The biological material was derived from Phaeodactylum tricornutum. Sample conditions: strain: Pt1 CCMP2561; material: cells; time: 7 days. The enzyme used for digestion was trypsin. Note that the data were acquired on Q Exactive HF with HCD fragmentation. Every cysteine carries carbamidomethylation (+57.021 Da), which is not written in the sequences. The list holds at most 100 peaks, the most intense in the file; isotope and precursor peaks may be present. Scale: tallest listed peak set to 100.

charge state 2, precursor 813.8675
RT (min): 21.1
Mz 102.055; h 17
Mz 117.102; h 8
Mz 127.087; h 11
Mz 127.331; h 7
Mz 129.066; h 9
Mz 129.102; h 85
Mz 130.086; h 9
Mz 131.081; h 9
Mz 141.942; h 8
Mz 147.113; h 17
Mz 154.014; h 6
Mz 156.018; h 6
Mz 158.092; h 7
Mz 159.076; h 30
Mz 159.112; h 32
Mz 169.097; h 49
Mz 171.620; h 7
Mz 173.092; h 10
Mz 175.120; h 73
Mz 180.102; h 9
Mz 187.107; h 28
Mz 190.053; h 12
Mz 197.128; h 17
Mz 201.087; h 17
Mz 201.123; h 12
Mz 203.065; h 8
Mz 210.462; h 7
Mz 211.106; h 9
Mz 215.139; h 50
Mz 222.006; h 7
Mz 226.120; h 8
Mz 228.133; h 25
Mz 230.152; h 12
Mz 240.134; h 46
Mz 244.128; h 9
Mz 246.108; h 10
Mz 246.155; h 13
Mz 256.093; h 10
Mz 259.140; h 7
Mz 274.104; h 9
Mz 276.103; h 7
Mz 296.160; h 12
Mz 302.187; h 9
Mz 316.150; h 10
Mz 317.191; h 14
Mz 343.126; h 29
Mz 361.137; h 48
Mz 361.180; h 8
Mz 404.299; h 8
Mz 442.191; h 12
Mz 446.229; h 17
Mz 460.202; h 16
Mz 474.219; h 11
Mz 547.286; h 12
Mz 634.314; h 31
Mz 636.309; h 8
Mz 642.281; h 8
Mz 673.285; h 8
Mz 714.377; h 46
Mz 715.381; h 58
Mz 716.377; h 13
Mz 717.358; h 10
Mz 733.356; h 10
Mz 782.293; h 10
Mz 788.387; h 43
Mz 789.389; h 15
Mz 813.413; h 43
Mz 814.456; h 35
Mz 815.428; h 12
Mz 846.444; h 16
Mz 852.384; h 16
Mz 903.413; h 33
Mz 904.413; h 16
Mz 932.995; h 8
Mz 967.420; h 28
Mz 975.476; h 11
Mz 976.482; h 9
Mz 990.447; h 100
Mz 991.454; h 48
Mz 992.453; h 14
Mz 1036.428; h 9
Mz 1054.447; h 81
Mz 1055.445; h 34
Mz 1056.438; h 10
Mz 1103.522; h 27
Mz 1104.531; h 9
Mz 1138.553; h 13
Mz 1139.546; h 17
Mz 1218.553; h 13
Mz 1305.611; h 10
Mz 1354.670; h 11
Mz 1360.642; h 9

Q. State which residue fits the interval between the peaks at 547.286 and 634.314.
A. Subtraction gives 87.028, which matches the residue mass of serine (S) (87.032).

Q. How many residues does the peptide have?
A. Peptide length = 16 residues.

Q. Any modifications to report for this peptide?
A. Yes. Modification entry: oxidation on M10.

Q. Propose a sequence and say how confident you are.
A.
1. VSASDISDAM(ox)STEAAR [99%]

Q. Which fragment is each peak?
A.
| m/z | ion |
|---|---|
| 175.120 | y1 |
| 246.155 | y2 |
| 317.191 | y3 |
| 446.229 | y4 |
| 547.286 | y5 |
| 634.314 | y6 |
| 852.384 | y8 |
| 967.420 | y9 |
| 1054.447 | y10 |
| 187.107 | b2 |
| 460.202 | b5 |
| 158.092 | y1-NH3 |
| 788.387 | y8-CH4SO |
| 903.413 | y9-CH4SO |
| 990.447 | y10-CH4SO |
| 1036.428 | y10-H2O |
| 1103.522 | y11-CH4SO |
| 1218.553 | y12-CH4SO |
| 169.097 | b2-H2O |
| 240.134 | b3-H2O |
| 442.191 | b5-H2O |
| 159.112 | a2 |
| 230.152 | a3 |
| 246.108 | SAS internal |
| 256.093 | ASD-H2O internal |
| 274.104 | ASD internal |
| 316.150 | SDI internal |
| 361.137 | SASD internal |
| 102.055 | imm(E) |
| 789.389 | y8-CH4SO isotope |
| 904.413 | y9-CH4SO isotope |
| 991.454 | y10-CH4SO isotope |
| 992.453 | y10-CH4SO 2nd isotope |
| 1055.445 | y10 isotope |
| 1104.531 | y11-CH4SO isotope |